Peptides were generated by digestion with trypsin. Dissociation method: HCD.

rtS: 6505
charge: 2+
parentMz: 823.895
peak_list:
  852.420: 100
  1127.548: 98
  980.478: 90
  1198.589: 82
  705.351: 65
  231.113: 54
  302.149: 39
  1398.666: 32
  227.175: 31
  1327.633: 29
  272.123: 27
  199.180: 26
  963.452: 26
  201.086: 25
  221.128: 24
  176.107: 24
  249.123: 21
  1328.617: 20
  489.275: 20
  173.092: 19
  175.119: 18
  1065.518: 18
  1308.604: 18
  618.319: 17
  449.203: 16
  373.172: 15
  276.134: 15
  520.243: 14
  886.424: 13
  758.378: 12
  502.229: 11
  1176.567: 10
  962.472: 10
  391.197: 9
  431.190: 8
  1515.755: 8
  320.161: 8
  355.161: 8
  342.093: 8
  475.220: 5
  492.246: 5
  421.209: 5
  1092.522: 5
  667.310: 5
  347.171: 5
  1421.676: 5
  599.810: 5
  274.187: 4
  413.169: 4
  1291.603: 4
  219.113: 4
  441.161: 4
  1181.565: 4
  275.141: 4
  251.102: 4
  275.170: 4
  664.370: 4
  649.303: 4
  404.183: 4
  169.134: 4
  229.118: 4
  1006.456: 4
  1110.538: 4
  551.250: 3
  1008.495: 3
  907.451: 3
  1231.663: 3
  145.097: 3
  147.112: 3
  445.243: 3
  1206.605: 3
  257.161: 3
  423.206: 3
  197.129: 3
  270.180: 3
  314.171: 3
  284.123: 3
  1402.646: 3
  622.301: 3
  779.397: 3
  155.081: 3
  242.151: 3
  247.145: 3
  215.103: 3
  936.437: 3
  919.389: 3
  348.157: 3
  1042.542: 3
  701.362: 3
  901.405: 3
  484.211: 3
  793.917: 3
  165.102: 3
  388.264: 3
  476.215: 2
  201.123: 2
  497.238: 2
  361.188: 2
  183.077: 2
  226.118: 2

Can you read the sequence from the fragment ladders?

The precursor, m/z 823.895 with charge state 2+, has neutral mass 1645.775 Da.

y series, read from the C-terminus, beginning at water plus a proton (19.018):
y1 175.119: +156.101 = R
y2 274.187: +99.068 = V
y4 489.275: +215.088 = a gap that fits N + T, or Q + S (order open)
y5 618.319: +129.044 = E
y6 705.351: +87.032 = S
y7 852.420: +147.069 = F
y8 980.478: +128.058 = Q
y9 1127.548: +147.070 = F
y10 1198.589: +71.041 = A
y11 1327.633: +129.044 = E
y12 1398.666: +71.033 = A
The whole peptide (MH+) lies 248.12 above the last y ion, matching a gap that fits F + T (order open)

b series, read from the N-terminus, beginning at a proton (1.007):
b2 249.123: +248.116 = a gap that fits F + T (order open)
b3 320.161: +71.038 = A
b4 449.203: +129.042 = E
b5 520.243: +71.040 = A
b6 667.310: +147.067 = F

Together the steps give <248.116>AEAFQFSE<215.088>VR, with each open stretch written as its mass.

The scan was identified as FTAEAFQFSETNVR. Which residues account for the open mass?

FT weighs 248.116, for the gap of 248.116.
TN weighs 215.091, for the gap of 215.088.
Peptide mass: 1645.774 Da (calculated).

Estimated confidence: 0.99
Peak annotations:
ion	m/z
int(TA-CO)	145.097
int(TA-H2O)	155.081
int(TA)	173.092
y1	175.119
int(AE-H2O)	183.077
int(AE)	201.086
int(AF)	219.113
a2	221.128
b2-H2O	231.113
b2	249.123
y2-NH3	257.161
int(AEA)	272.123
y2	274.187
int(FQ)	276.134
b3-H2O	302.149
b3	320.161
int(AFQ)	347.171
int(EAF)	348.157
int(TAEA)	373.172
a4	421.209
int(FQF)	423.206
b4-H2O	431.190
b4	449.203
int(EAFQ)	476.215
y4	489.275
a5	492.246
b5-H2O	502.229
b5	520.243
y5	618.319
b6-H2O	649.303
b6	667.310
y6	705.351
y7	852.420
y8-H2O	962.472
y8-NH3	963.452
y8	980.478
y9	1127.548
y10-NH3	1181.565
y10	1198.589
y11	1327.633
y12	1398.666